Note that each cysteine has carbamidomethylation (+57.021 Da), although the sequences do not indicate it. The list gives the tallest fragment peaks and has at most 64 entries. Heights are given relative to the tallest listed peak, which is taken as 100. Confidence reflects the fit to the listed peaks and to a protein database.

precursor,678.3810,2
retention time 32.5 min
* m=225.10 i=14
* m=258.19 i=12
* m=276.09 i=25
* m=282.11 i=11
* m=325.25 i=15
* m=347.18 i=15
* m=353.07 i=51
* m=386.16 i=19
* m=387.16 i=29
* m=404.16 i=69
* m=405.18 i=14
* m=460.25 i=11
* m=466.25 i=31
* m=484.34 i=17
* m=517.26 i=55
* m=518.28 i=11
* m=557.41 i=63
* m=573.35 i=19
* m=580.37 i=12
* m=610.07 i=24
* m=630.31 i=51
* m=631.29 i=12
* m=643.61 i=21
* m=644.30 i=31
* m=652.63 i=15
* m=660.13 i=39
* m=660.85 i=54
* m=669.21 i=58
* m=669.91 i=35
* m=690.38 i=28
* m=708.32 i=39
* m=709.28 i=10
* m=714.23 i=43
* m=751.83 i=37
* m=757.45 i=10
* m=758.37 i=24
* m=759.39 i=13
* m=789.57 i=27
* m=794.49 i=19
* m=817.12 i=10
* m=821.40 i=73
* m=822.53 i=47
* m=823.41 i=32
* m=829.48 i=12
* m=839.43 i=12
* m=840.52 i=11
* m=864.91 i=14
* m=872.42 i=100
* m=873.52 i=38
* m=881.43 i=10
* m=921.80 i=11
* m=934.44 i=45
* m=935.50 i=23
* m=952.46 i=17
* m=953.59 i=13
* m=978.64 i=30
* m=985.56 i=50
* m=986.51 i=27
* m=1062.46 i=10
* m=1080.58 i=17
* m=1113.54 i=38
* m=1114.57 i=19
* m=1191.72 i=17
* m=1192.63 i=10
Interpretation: EIGALNQLLQEK
Reliability: high, 99%
Modified residues: none
Elemental formula: C59H102N16O20
Calculated mass: 1354.7456 Da
Explained intensity: 64%
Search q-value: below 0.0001
Neutral mass: 1354.747 Da
Order taken from the database: E1-I2, G3-A4, E11-K12
Interpreted peaks: b2-18 = 225.10; y2-18 = 258.19; y2 = 276.09; b3-18 = 282.11; b4-18 = 353.07; y3-18 = 386.16; y3-17 = 387.16; y3 = 404.16; y3 isotope = 405.18; b5-18 = 466.25; b5 or y8-18^2+ = 484.34; y4 = 517.26; y4 isotope = 518.28; y10^2+ = 557.41; y5 = 630.31; y5 isotope = 631.29; precursor-18^2+ = 669.21; b7-18 = 708.32; y6 = 758.37; y6 isotope = 759.39; b8-18 = 821.40; b8-18 isotope = 822.53; b8 = 839.43; y7 = 872.42; y7 isotope = 873.52; b9-18 = 934.44; b9 = 952.46; b9 isotope = 953.59; y8 = 985.56; y8 isotope = 986.51; b10-18 = 1062.46; b10 = 1080.58; y10 = 1113.54; y10 isotope = 1114.57

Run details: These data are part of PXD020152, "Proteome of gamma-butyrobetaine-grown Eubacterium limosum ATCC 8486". Source organism: Eubacterium limosum. Experimental condition: strain: ATCC 8486; genome: CP019962.1; material: cells; treatment: gamma-butyrobetaine as growth substrate; dose: 50 mM; medium: defined anaerobic low salt medium. Peptides were produced with trypsin as the protease. Instrument used: Orbitrap Fusion. Low-resolution MS/MS; allow 0.5 m/z on fragment masses.